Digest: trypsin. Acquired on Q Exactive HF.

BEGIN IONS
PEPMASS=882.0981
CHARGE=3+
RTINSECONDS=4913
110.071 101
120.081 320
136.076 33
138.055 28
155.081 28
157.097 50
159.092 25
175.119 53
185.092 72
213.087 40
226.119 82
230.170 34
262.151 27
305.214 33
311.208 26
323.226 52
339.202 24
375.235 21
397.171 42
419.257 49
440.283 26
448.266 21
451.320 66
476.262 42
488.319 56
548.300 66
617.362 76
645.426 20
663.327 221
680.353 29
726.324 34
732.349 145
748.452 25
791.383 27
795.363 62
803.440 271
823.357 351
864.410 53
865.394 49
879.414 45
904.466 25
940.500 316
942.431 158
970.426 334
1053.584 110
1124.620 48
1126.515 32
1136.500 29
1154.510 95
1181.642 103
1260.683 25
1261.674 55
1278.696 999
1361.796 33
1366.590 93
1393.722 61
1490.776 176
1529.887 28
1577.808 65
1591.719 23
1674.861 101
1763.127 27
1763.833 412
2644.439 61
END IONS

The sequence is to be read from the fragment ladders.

Converting the precursor at m/z 882.0981 (3+) to neutral mass gives 2643.272 Da.

y series, reading in from the C-terminus, initial value water plus a proton (19.018):
y1 175.119: +156.101 = R
y2 262.151: +87.032 = S
y3 375.235: +113.084 = L/I
y4 488.319: +113.084 = L/I
y5 617.362: +129.043 = E
y6 803.440: +186.078 = W
y7 940.500: +137.060 = H
y8 1053.584: +113.084 = L/I
y9 1124.620: +71.036 = A
y10 1181.642: +57.022 = G
y11 1278.696: +97.054 = P
y12 1393.722: +115.026 = D
y13 1490.776: +97.054 = P
y14 1577.808: +87.032 = S
y15 1674.861: +97.053 = P
Last y ion to whole peptide (MH+): 969.42 = a gap (residues unknown)

b series, read from the N-terminus, beginning at a proton (1.007):
b1 419.257: +418.250 = N with the terminal +304.21
b2 548.300: +129.043 = E
b3 663.327: +115.027 = D
b4 823.357: +160.030 = C(+57.02)
b5 970.426: +147.069 = F
b7 1154.510: +184.084 = a mass that would fit P + S
b9 1366.590: +212.080 = a mass that would fit D + P

Result: (tmtpro)-NEDC(cam)FPSPDPGALHWELLSR, 2643.271 Da (calculated). These steps cannot tell L from I.

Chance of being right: 0.99
Fragment ions: y11 = 1278.696 | b4 = 823.357 | b5 = 970.426 | Imm-F = 120.081 | y7 = 940.500 | y6 = 803.440 | b3 = 663.327 | y13 = 1490.776 | a5 = 942.431 | y8 = 1053.584 | y10 = 1181.642 | Imm-H = 110.071 | y15 = 1674.861 | b7 = 1154.510 | b9 = 1366.590 | internal PGA = 226.119 | y5 = 617.362 | internal PS = 185.092 | b2 = 548.300 | y14 = 1577.808 | a4 = 795.363 | y12 = 1393.722 | y4 = 488.319 | y11-17 = 1261.674 | y1 = 175.119 | internal PS-28 = 157.097 | b1 = 419.257 | y9 = 1124.620 | internal PGALH = 476.262 | internal PSPD = 397.171 | internal PD = 213.087 | cleaved tag = 305.214 | b17-18^2 = 1126.515 | b7-18 = 1136.500 | internal PG = 155.081 | y2 = 262.151 | Imm-W = 159.092 | y11-18 = 1260.683 | internal PGAL = 339.202 | y3 = 375.235